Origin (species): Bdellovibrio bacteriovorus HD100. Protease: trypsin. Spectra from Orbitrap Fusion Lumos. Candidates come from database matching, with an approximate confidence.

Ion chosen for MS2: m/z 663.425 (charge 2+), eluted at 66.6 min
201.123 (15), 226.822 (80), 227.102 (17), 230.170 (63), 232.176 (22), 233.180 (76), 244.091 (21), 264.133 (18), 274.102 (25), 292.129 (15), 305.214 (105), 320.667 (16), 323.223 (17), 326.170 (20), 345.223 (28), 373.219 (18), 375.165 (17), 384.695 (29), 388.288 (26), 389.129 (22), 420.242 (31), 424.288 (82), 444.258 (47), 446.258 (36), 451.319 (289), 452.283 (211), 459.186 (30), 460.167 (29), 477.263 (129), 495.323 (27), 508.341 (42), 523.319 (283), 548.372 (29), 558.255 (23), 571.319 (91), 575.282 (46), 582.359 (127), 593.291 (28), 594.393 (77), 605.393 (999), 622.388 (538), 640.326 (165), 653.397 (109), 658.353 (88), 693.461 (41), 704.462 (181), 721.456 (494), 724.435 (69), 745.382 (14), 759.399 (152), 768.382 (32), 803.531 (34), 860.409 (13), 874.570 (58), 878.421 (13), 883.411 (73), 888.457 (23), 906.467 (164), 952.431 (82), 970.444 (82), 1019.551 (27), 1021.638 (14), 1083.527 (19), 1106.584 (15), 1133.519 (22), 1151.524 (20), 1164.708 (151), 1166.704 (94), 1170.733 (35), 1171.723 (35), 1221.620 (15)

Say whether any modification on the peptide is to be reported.
Yes. What should be reported: a TMTpro tag on the N-terminus and a TMTpro tag on K7.

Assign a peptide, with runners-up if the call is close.
1) [TMTpro]-FAVVPGK[TMTpro] (0.99)

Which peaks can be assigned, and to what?
451.32 → y1
508.34 → y2
605.39 → y3
704.46 → y4
803.53 → y5
874.57 → y6
452.28 → b1
523.32 → b2
622.39 → b3
721.46 → b4
424.29 → a1
495.32 → a2
594.39 → a3
693.46 → a4
305.21 → tag ion

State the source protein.
Biopolymer transporter ExbD (Bd0418, Q6MQP2), residues 159 to 165.